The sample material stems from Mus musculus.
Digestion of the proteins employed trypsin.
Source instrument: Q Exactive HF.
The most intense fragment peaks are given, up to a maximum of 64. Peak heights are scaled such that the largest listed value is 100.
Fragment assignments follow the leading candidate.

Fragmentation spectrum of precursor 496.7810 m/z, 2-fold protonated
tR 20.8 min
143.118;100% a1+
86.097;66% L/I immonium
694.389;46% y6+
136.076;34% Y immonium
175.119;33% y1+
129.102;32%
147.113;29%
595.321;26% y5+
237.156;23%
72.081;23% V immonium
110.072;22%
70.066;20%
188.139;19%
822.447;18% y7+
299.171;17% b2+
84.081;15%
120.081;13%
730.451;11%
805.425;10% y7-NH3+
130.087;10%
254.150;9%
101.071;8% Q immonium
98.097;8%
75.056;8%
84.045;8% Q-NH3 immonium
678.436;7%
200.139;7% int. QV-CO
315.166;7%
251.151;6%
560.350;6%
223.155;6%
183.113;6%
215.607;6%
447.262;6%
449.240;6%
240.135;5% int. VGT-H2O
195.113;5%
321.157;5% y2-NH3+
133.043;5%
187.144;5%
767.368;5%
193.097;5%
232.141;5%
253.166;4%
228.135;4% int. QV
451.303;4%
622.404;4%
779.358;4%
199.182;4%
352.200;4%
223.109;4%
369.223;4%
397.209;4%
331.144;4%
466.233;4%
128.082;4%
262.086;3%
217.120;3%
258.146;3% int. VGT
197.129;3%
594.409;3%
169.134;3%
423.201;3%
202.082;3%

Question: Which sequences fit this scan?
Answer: {"[+57.0215]-IQVVGTYR": "90%"}

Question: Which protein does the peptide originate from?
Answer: DNA replication licensing factor MCM3 (Mcm3, P25206), residues 235 to 242.

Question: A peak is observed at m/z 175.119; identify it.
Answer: Peak m/z 175.119 -> y1+: the last residue (R), charge 1+.

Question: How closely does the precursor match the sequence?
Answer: The deviation from the calculated m/z of 496.7798 is +2.4 ppm.